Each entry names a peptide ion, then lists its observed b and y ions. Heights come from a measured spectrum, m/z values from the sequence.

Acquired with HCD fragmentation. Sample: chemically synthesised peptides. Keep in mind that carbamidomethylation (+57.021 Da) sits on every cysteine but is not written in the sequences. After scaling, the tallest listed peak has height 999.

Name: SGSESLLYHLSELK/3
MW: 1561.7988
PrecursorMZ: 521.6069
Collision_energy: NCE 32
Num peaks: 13
145.0608 590 b2
147.1128 999 y1
260.1969 585 y2
363.7109 216 y6 2+
558.3266 270 y9 2+
589.3555 235 y5
601.8426 785 y10 2+
666.3639 263 y11 2+
709.8799 450 y12 2+
726.4145 428 y6
738.3907 236 y13 2+
889.4778 705 y7
1002.5618 279 y8

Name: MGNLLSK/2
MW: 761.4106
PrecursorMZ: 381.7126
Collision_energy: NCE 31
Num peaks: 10
147.1128 170 y1
189.0692 98 b2
234.1448 387 y2
303.1122 102 b3
347.2289 226 y3
416.1962 19 b4
460.3130 105 y4
529.2803 6 b5
574.3559 132 y5
631.3774 999 y6

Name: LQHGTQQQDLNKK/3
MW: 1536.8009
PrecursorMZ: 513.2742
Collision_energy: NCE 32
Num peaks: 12
147.1128 233 y1
242.1499 287 b2
275.2078 180 y2
333.1719 360 b6 2+
389.2507 252 y3
397.2012 170 b7 2+
502.3347 343 y4
537.2780 156 b5
580.3069 360 y10 2+
617.3617 518 y5
648.8364 999 y11 2+
745.4203 446 y6

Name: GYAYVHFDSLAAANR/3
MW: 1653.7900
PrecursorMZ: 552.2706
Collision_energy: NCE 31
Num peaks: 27
175.1190 156 y1
216.1217 24 y4 2+
221.0921 563 b2
251.6402 27 y5 2+
289.1619 111 y2
292.1292 161 b3
360.1990 392 y3
431.2361 712 y4
455.1925 14 b4
502.2732 999 y5
551.2755 908 y10 2+
554.2609 47 b5
600.8096 211 y11 2+
615.3573 106 y6
682.3413 270 y12 2+
691.3198 37 b6
702.3893 224 y7
717.8599 774 y13 2+
799.3915 16 y14 2+
817.4163 390 y8
838.3882 40 b7
953.4152 47 b8
964.4847 574 y9
1040.4473 155 b9
1101.5436 202 y10
1153.5312 41 b10
1200.6119 22 y11

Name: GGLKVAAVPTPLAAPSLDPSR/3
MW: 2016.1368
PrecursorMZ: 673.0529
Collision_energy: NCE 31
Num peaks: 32
175.1190 20 y1
228.1343 4 b3
348.7238 12 b8 2+
356.2292 17 b4
359.2037 491 y3
386.2034 264 y7 2+
397.2502 32 b9 2+
421.7220 38 y8 2+
447.7740 40 b10 2+
455.2976 56 b5
496.3004 27 b11 2+
526.3348 63 b6
552.8424 50 b12 2+
562.3090 149 y11 2+
587.3148 38 y5
588.3610 24 b13 2+
597.3719 151 b7
661.3591 11 y13 2+
674.3468 89 y6
696.4403 648 b8
771.3995 999 y7
793.4930 14 b9
842.4366 254 y8
894.5407 258 b10
913.4738 291 y9
1026.5579 57 y10
1104.6776 9 b12
1123.6106 124 y11
1175.7147 14 b13
1224.6583 14 y12
1246.7518 24 b14
1321.7111 8 y13

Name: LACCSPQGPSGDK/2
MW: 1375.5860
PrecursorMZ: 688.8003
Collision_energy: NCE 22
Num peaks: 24
147.1128 27 y1
185.1284 61 b2
262.1397 12 y2
319.1612 32 y3
345.1591 177 b3
406.1932 4 y4
503.2460 72 y5
505.1898 72 b4
516.7244 4 y10 2+
560.2675 168 y6
592.2218 119 b5
596.7397 999 y11 2+
632.2582 176 y12 2+
785.3788 349 y8
817.3331 90 b7
872.4108 223 y9
874.3546 38 b8
971.4073 4 b9
1032.4415 227 y10
1058.4393 19 b10
1115.4608 9 b11
1192.4722 98 y11
1230.4878 29 b12
1263.5093 17 y12

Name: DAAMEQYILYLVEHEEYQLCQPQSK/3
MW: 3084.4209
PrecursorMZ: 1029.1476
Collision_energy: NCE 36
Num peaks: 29
147.1128 17 y1
187.0713 661 b2
234.1448 110 y2
258.1085 999 b3
362.2034 27 y3
374.1763 4 y6 2+
389.1489 198 b4
459.2562 651 y4
518.1915 70 b5
587.3148 38 y5
646.2501 26 b6
747.3454 82 y6
773.8514 33 y12 2+
809.3134 31 b7
838.3727 11 y13 2+
860.4294 57 y7
887.9069 17 y14 2+
922.3975 11 b8
944.4489 28 y15 2+
988.4880 25 y8
1025.9806 37 y16 2+
1035.4816 3 b9
1082.5226 36 y17 2+
1139.0646 25 y18 2+
1151.5514 23 y9
1220.5963 23 y19 2+
1280.5940 9 y10
1284.6256 9 y20 2+
1349.1469 7 y21 2+

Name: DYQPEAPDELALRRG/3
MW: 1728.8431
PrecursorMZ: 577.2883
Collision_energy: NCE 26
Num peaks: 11
232.1404 2 y2
279.0975 75 b2
407.1561 48 b3
407.7483 26 y7 2+
465.2618 3 y8 2+
513.7881 84 y9 2+
549.3067 101 y10 2+
613.8280 35 y11 2+
662.3544 999 y12 2+
726.3837 46 y13 2+
814.4894 10 y7

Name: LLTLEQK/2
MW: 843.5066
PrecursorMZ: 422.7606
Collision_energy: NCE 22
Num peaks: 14
147.1128 22 y1
227.1754 387 b2
259.1526 3 y4 2+
275.1714 36 y2
309.6765 35 y5 2+
328.2231 45 b3
366.2185 17 y6 2+
404.2140 39 y3
441.3072 2 b4
517.2980 83 y4
570.3497 4 b5
618.3457 999 y5
698.4083 3 b6
731.4298 136 y6